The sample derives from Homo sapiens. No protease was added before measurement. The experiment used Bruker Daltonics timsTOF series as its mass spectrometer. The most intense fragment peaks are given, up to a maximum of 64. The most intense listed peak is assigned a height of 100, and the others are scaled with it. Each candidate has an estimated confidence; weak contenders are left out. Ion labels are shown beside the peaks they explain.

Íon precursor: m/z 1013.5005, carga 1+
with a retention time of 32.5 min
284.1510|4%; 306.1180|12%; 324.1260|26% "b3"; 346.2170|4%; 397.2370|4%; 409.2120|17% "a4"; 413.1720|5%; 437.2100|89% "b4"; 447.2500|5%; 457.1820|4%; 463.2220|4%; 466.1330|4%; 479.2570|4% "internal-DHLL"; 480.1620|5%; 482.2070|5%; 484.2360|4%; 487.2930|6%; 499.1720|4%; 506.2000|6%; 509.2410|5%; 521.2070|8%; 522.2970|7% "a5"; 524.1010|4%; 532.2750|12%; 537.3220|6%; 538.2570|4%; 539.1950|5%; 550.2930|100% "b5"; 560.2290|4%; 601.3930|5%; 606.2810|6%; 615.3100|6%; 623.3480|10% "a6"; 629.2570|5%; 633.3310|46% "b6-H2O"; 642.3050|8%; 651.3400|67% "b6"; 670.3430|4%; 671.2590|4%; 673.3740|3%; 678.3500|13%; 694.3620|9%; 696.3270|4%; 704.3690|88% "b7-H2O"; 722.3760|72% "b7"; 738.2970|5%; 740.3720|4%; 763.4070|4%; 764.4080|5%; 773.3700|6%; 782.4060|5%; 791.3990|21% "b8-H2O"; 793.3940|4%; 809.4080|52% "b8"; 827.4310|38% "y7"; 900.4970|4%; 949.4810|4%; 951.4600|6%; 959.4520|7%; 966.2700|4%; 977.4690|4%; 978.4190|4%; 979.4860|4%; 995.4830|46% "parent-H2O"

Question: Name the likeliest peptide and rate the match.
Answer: ADHLLTASW (99%)